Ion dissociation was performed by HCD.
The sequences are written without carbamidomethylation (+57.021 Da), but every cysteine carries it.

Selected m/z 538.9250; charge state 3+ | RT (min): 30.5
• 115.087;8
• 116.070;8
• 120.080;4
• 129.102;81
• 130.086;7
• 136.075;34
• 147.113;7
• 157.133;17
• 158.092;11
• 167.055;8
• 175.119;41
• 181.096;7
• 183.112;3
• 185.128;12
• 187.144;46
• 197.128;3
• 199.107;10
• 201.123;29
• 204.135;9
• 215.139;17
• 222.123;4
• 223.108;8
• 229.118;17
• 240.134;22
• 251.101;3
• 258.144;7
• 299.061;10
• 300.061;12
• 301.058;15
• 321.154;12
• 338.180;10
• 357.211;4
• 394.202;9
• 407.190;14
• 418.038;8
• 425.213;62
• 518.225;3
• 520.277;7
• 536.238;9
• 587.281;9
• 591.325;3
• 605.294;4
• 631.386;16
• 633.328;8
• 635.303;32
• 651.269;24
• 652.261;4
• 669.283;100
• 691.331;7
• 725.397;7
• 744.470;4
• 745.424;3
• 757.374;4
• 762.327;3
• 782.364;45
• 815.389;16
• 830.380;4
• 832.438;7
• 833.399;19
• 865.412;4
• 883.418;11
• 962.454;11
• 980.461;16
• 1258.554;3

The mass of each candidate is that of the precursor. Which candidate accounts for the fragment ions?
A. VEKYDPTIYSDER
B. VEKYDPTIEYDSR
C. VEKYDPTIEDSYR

Candidate C, VEKYDPTIEDSYR.

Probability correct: 99%
Annotation: 175.12 (y1 +R); 338.18 (y2 +Y); 425.21 (y3 +S); 669.28 (y5 +ED); 782.36 (y6 +I); 883.42 (y7 +T); 980.46 (y8 +P); 1258.55 (y10 +YD); 229.12 (b2 +VE); 357.21 (b3 +K); 520.28 (b4 +Y); 635.30 (b5 +D); 833.40 (b7 +PT); 158.09 (y1-NH3); 321.15 (y2-NH3); 651.27 (y5-H2O); 652.26 (y5-NH3); 865.41 (y7-H2O); 962.45 (y8-H2O); 815.39 (b7-H2O); 201.12 (a2); 181.10 (internal-PT-H2O); 187.14 (internal-TI-CO); 197.13 (internal-TI-H2O); 199.11 (internal-PT); 215.14 (internal-TI); 223.11 (internal-SY-CO); 240.13 (internal-EK-H2O); 251.10 (internal-SY); 258.14 (internal-EK); 407.19 (internal-KYD); 136.08 (immonium Y)